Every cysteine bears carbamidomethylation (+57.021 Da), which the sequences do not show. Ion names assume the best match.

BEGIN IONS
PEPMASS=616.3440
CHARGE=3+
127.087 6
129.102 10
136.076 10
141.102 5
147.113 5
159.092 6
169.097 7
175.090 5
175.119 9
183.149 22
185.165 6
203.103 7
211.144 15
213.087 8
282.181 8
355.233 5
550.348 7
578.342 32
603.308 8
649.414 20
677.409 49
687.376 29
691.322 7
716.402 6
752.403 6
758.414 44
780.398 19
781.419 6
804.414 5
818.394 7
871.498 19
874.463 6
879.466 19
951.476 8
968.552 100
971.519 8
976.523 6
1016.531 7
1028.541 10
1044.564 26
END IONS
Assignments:
175.119  y1 +R
687.376  y6
758.414  y7 +A
871.498  y8 +L
968.552  y9 +P
780.398  b8
879.466  b9 +V
976.523  b10 +P
752.403  a8
141.102  internal PA-CO
169.097  internal PA
183.149  internal PL-CO
211.144  internal PL
213.087  internal DP
282.181  internal PLA
578.342  internal PRPAGV
Assignment: SDPRPAGVVPLAGNEVIR - 90%
PTMs: none
Formula: C80H135N25O25
Precursor mass error: +2.2 ppm
Bond coverage: 6 of 17
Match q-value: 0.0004
Protein: Uncharacterized protein (NEMVEDRAFT_v1g79894, A7RFW5)
Species: Nematostella vectensis
Precursor neutral mass: 1846.010 Da
Residues whose order the peaks leave open: S1-V8, G13-I17

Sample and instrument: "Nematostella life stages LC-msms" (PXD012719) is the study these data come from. Sampled organism(s): Nematostella vectensis. enzyme=trypsin. Spectrometer: Q Exactive. The peak lists were processed by MaxQuant, which moves fragments of known charge to their 1+ m/z.